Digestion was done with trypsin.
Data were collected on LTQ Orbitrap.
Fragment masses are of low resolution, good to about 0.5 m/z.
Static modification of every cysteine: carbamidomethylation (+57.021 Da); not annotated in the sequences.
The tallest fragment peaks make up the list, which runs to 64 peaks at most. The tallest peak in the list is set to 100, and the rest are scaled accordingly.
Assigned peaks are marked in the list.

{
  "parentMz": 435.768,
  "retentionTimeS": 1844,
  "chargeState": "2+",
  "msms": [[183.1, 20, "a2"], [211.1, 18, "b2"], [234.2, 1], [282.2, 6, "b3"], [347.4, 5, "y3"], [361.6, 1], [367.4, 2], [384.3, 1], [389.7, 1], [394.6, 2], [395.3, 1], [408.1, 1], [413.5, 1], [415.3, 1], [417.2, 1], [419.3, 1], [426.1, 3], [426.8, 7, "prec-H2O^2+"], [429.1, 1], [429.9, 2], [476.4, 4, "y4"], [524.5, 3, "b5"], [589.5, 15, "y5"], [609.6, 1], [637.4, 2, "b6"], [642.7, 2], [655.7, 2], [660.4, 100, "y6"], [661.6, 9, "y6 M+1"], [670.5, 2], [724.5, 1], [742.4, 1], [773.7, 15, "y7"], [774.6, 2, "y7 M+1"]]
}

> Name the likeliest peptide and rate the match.
PLAIELSK
P(correct): 90%
Could also be: none in contention